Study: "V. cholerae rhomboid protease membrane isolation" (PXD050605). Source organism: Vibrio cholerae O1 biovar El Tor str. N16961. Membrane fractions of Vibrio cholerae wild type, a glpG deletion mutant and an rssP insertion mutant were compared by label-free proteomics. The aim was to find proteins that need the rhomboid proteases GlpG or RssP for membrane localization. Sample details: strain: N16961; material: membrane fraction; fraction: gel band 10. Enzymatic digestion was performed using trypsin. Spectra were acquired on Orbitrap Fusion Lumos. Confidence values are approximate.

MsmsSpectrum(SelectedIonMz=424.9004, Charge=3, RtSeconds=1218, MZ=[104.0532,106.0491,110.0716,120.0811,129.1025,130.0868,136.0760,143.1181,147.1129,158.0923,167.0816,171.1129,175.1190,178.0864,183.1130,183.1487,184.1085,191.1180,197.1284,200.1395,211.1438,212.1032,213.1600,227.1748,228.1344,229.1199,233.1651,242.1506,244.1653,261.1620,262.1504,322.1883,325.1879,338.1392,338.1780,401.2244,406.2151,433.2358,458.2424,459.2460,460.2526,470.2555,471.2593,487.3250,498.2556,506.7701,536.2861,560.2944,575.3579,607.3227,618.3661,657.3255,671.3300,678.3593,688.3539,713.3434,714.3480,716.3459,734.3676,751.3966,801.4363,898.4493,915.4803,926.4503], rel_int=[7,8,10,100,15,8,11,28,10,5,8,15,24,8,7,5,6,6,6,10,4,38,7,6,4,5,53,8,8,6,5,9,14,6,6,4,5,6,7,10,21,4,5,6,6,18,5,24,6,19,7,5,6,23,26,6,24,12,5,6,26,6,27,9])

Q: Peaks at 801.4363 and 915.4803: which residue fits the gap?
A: For a gap of 114.0440, the match is asparagine (N), with residue mass 114.0429.

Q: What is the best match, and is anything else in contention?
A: FLPNLQTHRF (prob. 0.99)

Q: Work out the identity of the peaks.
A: 110.0716 imm. H | 120.0811 imm. F | 183.1487 LP-CO internal | 184.1085 PN-CO internal | 200.1395 NL-CO internal | 211.1438 LP internal | 212.1032 PN internal | 228.1344 NL internal | 233.1651 a2 | 242.1506 LQ internal | 261.1620 b2 | 322.1883 y2 | 325.1879 LPN internal | 401.2244 y6++ | 458.2424 y7++ | 459.2460 y3 | 498.2556 y8-NH3++ | 506.7701 y8++ | 560.2944 y4 | 671.3300 y5-NH3 | 688.3539 y5 | 801.4363 y6 | 898.4493 y7-NH3 | 915.4803 y7

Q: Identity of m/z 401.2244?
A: m/z 401.2244 is identified as y6++, representing the last 6 residues (LQTHRF), charge 2+.

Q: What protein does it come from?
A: Large ribosomal subunit protein bL28 (rpmB, Q9KVC8), residues 29 to 38.

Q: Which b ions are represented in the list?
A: b2.

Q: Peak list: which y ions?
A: y2, y3, y4, y5, y6, y7 and y8.